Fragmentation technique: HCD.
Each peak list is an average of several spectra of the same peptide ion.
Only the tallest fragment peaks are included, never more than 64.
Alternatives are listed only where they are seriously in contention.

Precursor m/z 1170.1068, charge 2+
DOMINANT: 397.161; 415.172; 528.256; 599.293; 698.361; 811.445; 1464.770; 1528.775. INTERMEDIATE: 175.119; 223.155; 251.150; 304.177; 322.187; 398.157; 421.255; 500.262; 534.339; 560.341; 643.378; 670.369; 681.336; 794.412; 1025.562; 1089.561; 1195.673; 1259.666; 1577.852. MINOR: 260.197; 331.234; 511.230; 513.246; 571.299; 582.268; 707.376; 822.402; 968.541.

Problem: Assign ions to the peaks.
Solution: y2 260.20, y3 331.23, y5 560.34, y6 707.38, y10 1089.56, y12 1259.67, y15 1528.78, b3 415.17, b4 528.26, b5 599.29, b6 698.36, b7 811.45, y6-CH4SO 643.38, y9-CH4SO 968.54, y10-CH4SO 1025.56, y12-CH4SO 1195.67, y15-CH4SO 1464.77, y16-CH4SO 1577.85, b3-H2O 397.16, b4-NH3 511.23, b5-NH3 582.27, b6-NH3 681.34, b7-NH3 794.41, a4 500.26, a5 571.30, a6 670.37, int(HI-CO) 223.16, int(HI) 251.15, int(HIA) 322.19, int(HIAV) 421.26

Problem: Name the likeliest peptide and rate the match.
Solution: NYHIAVLPGDGIGPEVM(+15.99)TQALK
Reliability: 0.99

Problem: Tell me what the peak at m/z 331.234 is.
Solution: m/z 331.234 is y3: the last 3 residues (ALK), charge 1+.

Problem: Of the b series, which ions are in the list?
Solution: b3, b4, b5, b6 and b7.

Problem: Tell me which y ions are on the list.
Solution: y2, y3, y5, y6, y10, y12 and y15.